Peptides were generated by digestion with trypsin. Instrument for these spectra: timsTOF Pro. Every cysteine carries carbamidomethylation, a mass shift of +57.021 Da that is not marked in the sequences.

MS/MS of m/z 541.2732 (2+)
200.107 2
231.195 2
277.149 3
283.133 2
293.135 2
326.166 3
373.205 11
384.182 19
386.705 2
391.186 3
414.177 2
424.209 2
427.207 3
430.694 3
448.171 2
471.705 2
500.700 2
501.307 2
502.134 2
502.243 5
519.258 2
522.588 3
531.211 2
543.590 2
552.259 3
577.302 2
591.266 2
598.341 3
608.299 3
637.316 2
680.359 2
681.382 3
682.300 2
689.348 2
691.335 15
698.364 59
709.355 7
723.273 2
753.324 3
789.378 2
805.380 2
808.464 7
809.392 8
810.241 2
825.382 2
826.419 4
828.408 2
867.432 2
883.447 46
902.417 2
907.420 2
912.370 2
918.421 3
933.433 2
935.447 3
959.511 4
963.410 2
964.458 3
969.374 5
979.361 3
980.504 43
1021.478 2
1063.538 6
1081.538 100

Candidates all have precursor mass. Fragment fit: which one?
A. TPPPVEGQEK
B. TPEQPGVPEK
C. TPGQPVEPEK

C, namely TPGQPVEPEK.

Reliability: almost certain, 99%
Peaks accounted for:
int(PVE)	326.166
y3	373.205
b4	384.182
y4	502.243
int(PVEPE)	552.259
int(PGQPVE)	608.299
y6-18	680.359
b7-18	691.335
y6	698.364
b7	709.355
b8-17	789.378
y7-17	809.392
y7	826.419
y8	883.447
b9-17	918.421
b9	935.447
y9	980.504
prec	1081.538